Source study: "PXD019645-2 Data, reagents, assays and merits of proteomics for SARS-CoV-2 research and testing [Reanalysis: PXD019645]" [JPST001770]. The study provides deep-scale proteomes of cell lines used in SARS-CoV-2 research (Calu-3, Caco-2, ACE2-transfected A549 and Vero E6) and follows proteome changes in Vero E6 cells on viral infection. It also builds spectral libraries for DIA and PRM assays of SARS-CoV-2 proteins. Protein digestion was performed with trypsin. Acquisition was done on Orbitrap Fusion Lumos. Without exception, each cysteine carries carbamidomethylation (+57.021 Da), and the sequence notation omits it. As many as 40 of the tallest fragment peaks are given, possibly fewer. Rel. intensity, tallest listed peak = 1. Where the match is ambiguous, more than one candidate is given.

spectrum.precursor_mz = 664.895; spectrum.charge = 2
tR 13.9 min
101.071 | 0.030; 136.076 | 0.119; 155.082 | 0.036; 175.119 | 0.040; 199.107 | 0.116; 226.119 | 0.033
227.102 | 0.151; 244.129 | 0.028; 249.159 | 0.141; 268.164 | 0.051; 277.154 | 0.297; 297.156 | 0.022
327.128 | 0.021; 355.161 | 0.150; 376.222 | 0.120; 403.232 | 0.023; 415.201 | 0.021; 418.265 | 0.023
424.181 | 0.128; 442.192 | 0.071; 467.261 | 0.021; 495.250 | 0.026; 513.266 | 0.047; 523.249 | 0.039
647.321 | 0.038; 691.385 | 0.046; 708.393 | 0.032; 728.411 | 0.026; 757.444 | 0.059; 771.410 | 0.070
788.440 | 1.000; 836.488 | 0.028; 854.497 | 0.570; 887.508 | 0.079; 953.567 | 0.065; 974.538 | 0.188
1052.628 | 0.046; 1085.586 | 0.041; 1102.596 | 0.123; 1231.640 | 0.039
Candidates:
1) YLVVPPLETGLK (high, 90%)
Modified residues: none
Calculated monoisotopic mass: 1327.7751 Da
Bond coverage: 5 of 11
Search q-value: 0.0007
Measured neutral mass: 1327.775 Da
Order taken from the database: Y1-L2, P6-E8, T9-K12
Marked peaks:
* 136.08 = immonium Y
* 249.16 = a2
* 277.15 = b2
* 376.22 = b3
* 418.27 = y4
* 757.44 = y7
* 836.49 = y8-H2O
* 854.50 = y8
* 953.57 = y9
* 1052.63 = y10